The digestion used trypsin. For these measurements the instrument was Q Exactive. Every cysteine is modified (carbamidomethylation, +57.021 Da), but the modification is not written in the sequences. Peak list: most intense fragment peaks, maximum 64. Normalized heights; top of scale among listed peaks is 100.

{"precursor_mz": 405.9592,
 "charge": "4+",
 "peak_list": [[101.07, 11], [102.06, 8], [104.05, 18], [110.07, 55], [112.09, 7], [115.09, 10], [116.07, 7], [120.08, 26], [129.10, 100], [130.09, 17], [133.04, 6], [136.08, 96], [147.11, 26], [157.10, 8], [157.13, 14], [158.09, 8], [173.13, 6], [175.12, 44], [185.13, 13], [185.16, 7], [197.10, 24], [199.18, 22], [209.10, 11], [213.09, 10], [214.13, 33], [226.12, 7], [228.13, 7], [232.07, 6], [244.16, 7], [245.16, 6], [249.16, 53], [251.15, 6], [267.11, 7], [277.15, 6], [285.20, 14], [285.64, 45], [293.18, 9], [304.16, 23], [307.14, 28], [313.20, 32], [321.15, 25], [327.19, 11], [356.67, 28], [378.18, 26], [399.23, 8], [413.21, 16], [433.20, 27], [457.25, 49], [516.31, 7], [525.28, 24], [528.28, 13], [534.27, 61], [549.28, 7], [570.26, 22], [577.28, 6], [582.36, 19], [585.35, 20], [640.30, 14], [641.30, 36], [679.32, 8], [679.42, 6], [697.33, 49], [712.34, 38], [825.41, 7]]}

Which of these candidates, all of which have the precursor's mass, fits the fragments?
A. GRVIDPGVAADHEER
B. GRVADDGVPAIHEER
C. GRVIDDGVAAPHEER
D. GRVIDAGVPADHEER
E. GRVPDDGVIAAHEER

E, that is, GRVPDDGVIAAHEER.

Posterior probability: 0.99
Ion assignments: imm. E = 102.06, imm. H = 110.07, imm. R-NH3 = 112.09, GV-CO internal = 129.10, GV internal = 157.10, IA-CO internal = 157.13, y1-NH3 = 158.09, y1 = 175.12, IA internal = 185.13, b2-NH3 = 197.10, AH internal = 209.10, PD internal = 213.09, b2 = 214.13, HE internal = 267.11, a3 = 285.20, y4^2+ = 285.64, y2 = 304.16, b3 = 313.20, y5^2+ = 321.15, y6^2+ = 356.67, y7^2+ = 413.21, y3 = 433.20, b5 = 525.28, y4 = 570.26, b6 = 640.30, y5 = 641.30, b7-H2O = 679.32, b7 = 697.33, y6 = 712.34, y7 = 825.41